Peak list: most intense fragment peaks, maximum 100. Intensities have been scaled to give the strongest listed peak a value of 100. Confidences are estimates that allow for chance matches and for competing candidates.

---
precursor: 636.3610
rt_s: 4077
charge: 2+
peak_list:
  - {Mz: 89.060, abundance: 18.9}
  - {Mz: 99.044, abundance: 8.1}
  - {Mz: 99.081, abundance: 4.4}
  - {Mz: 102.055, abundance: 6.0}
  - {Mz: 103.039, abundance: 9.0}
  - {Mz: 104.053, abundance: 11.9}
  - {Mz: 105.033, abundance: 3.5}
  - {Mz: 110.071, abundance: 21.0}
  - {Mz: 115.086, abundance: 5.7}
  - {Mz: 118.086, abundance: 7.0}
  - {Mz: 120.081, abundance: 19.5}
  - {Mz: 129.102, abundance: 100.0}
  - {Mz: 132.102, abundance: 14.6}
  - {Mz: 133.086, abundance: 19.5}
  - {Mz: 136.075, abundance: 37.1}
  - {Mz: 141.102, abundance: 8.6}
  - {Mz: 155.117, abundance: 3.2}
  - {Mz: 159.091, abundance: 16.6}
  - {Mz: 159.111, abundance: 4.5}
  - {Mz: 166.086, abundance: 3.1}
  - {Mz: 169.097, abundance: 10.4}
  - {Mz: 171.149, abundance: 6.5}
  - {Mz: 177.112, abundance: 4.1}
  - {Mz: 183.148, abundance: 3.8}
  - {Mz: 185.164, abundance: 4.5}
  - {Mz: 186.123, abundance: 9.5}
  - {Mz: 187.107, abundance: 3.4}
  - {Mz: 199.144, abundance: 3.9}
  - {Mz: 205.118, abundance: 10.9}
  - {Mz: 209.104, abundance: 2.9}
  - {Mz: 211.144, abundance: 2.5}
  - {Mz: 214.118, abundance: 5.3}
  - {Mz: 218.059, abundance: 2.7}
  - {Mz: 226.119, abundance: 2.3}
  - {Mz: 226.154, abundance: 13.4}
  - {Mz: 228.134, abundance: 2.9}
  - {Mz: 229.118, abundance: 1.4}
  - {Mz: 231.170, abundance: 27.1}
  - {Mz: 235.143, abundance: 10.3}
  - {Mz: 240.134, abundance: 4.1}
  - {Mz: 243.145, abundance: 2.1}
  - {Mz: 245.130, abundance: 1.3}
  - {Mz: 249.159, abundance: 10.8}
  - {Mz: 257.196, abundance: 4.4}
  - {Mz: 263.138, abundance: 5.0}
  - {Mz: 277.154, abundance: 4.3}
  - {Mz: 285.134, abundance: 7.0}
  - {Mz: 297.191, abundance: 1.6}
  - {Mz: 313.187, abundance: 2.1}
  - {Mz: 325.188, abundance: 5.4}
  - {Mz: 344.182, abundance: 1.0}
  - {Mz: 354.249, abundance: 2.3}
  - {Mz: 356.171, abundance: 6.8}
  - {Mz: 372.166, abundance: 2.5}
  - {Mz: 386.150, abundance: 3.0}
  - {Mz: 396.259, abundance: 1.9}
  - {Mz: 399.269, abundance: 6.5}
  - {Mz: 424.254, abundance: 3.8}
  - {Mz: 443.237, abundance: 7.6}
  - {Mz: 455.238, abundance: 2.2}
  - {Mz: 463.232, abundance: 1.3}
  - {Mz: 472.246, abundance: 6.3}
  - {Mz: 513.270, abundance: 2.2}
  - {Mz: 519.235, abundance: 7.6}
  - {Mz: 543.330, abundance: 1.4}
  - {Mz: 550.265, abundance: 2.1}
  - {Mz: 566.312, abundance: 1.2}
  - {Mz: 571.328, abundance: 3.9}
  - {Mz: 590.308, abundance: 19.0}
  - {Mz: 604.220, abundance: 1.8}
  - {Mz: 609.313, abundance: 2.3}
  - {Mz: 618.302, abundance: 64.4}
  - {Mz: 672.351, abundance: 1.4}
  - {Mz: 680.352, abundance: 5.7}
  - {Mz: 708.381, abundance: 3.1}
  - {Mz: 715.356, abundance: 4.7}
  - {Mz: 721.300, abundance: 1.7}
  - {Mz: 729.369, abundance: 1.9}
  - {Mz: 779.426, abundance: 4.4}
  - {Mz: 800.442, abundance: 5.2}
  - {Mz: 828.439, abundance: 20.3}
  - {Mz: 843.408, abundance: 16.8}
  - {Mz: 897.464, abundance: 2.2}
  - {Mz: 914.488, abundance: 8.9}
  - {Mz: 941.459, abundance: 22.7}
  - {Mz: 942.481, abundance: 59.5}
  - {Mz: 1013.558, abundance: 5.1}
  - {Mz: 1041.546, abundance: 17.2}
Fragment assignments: 132.102 -> y1 | 231.170 -> y2 | 263.138 -> b2 | 618.302 -> b5 | 715.356 -> b6 | 828.439 -> b7 | 942.481 -> b8 | 1041.546 -> b9 | 245.130 -> b2-H2O | 463.232 -> b8-NH3++ | 235.143 -> a2 | 590.308 -> a5 | 800.442 -> a7 | 914.488 -> a8 | 1013.558 -> a9 | 313.187 -> int(NVV) | 325.188 -> int(PIN) | 356.171 -> int(AHF) | 372.166 -> int(YAH) | 424.254 -> int(PINV) | 519.235 -> int(YAHF) | 110.071 -> immonium H | 120.081 -> immonium F | 136.075 -> immonium Y
Proposed peptide: VYAHFPINVVI, probability 99%
PTMs: none
Formula: C63H94N14O14
Precursor mass error: +0.0 ppm
Matched intensity: 45%
Bond coverage: 7 of 10
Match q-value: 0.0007
Protein: Large ribosomal subunit protein uL6 (RPL9, P32969)
Species: Homo sapiens
Precursor neutral mass: 1270.707 Da
Stretches of unproven order: V1-Y2, A3-F5

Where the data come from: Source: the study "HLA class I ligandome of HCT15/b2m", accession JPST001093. The sample was taken from Homo sapiens. The peptides were measured without protease digestion. Data acquired on Q Exactive.